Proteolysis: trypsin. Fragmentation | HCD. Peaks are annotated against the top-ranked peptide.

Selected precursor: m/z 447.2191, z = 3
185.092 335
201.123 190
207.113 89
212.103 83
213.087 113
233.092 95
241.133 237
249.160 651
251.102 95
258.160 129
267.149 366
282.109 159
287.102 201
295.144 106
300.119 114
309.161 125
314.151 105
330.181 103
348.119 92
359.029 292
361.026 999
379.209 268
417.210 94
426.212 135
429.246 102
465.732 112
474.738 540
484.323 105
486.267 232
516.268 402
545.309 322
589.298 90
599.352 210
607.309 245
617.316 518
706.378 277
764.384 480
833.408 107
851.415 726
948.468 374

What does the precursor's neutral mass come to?
Neutral mass = 3 × (m/z − 1.00728) = 1338.635 Da.

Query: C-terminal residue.
It is arginine (R).

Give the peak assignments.
185.092 int PS; 213.087 int DP; 249.160 a2; 282.109 int DPS-H2O; 300.119 int DPS; 309.161 y5++; 379.209 y3; 417.210 y7-H2O++; 426.212 y7++; 465.732 y8-H2O++; 474.738 y8++; 516.268 y4; 617.316 y5; 764.384 y6; 833.408 y7-H2O; 851.415 y7; 948.468 y8

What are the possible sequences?
- LYDPSFTHGFR (99%)

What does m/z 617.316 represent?
The m/z 617.316 peak is y5, meaning the last 5 residues (THGFR), charge 1+.

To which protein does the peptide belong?
Precorrin-4 C11-methyltransferase/cobalamin biosynthesis protein (cbiGF, Q8KFE2), residues 609 to 619.

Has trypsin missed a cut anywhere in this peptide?
No, none.

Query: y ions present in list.
y3, y4, y5, y6, y7 and y8.